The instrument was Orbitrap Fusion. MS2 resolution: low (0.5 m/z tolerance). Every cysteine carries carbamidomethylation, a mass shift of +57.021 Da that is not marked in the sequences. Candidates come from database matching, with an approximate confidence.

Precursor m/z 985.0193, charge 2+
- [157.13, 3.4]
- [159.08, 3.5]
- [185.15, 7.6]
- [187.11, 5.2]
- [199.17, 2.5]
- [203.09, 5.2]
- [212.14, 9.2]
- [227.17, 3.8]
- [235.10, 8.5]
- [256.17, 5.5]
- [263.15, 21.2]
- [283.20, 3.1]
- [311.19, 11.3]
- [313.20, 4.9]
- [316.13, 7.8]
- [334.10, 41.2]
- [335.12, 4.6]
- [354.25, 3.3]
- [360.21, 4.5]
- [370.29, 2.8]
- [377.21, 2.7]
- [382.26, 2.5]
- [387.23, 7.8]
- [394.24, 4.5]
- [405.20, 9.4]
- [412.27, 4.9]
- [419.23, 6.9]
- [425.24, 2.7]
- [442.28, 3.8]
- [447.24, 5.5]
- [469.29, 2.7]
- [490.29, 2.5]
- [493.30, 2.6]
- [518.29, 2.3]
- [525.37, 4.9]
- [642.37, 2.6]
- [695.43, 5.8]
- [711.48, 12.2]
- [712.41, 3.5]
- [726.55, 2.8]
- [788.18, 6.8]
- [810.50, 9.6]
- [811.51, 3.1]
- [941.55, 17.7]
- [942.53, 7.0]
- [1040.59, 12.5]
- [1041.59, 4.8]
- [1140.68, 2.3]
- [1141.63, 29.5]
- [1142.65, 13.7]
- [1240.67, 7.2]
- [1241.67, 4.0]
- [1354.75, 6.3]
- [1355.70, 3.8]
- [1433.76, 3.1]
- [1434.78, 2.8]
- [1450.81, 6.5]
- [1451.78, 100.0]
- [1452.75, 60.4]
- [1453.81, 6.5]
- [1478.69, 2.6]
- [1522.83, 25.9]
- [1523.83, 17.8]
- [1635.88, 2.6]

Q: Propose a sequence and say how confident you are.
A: {"MMAIAPNVTVMVGELVGAR(+10)": "99%"}

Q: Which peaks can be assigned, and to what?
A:
185.15,y1+
235.10,a2+
256.17,y2+
263.15,b2+
313.20,y3+
316.13,b3-H2O+
334.10,b3+
394.24,y4-H2O+
412.27,y4+
419.23,a4+
447.24,b4+
490.29,a5+
518.29,b5+
525.37,y5+
711.48,y7+
726.55,y14++
810.50,y8+
941.55,y9+
942.53,y9+ M+1
1040.59,y10+
1041.59,y10+ M+1
1141.63,y11+
1142.65,y11+ M+1
1354.75,y13+
1355.70,y13+ M+1
1433.76,y14-H2O+
1451.78,y14+
1452.75,y14+ M+1
1522.83,y15+
1523.83,y15+ M+1
1635.88,y16+